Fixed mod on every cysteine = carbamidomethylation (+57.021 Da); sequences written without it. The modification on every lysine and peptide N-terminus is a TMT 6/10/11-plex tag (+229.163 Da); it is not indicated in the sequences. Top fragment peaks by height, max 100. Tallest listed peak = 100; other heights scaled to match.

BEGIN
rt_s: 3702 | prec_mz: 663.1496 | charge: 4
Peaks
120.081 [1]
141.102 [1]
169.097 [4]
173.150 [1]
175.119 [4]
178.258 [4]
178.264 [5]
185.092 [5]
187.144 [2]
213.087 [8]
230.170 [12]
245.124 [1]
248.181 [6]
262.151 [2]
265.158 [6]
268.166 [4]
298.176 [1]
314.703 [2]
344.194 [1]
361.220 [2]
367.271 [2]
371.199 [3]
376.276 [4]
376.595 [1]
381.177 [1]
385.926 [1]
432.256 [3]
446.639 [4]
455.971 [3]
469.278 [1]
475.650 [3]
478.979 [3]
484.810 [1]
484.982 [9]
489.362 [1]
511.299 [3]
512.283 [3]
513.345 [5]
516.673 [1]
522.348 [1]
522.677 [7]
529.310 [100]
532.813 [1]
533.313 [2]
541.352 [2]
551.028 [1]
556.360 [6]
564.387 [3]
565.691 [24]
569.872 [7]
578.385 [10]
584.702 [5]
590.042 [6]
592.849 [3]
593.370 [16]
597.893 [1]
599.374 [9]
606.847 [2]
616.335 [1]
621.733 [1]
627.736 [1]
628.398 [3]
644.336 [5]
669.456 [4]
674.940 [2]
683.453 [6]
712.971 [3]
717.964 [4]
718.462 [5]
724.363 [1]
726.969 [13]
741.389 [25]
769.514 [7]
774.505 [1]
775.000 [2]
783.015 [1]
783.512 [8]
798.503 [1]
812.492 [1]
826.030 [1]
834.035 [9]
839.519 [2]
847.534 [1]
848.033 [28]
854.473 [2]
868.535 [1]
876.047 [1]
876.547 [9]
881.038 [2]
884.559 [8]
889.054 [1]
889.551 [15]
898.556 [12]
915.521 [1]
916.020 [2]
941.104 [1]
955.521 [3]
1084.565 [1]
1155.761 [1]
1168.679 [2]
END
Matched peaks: 141.102 int PA-CO | 169.097 int PA | 175.119 y1+ | 185.092 int PD-CO | 213.087 int PD | 230.170 whole tag | 245.124 y2-NH3+ | 262.151 y2+ | 265.158 y5++ | 268.166 int PAV | 298.176 int PLS | 314.703 b3++ | 344.194 y3-NH3+ | 361.220 y3+ | 371.199 y7++ | 381.177 int PDPA | 385.926 b6+++ | 432.256 y4+ | 455.971 b8+++ | 484.982 b9+++ | 511.299 y5-H2O+ | 512.283 y5-NH3+ | 522.677 b10+++ | 529.310 y5+ | 565.691 b11+++ | 569.872 b6-NH3++ | 578.385 b6++ | 599.374 b12+++ | 628.398 b3+ | 644.336 y6+ | 674.940 b8-NH3++ | 683.453 b8++ | 717.964 b9-H2O++ | 718.462 b9-NH3++ | 724.363 y7-NH3+ | 726.969 b9++ | 741.389 y7+ | 774.505 b10-H2O++ | 775.000 b10-NH3++ | 783.512 b10++ | 798.503 b5+ | 839.519 b11-NH3++ | 848.033 b11++ | 854.473 y8+ | 889.551 b12-H2O++ | 898.556 b12++ | 955.521 y9+ | 1084.565 y10+ | 1155.761 b6+
Top candidate: RLEGLKPLSLETLPDPAVSR (confidence 0.99)
Modifications: only the fixed ones; Error: +2.3 ppm; Explained intensity: 71%; Bond coverage: 15 of 19; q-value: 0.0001; Protein match: Coiled-coil domain-containing protein 86 (Ccdc86, G3IE01); Location: 10-29

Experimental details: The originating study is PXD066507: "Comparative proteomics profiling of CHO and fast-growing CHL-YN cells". Sample origin: Cricetulus griseus. The sample: tmt channels: CHO-K1-IgG cells, CHL-YN-IgG cells, lung tissue (triplicates); fraction: 24. Digestion of the proteins employed trypsin. Tandem mass spectra were obtained on Orbitrap Fusion Lumos by means of HCD fragmentation.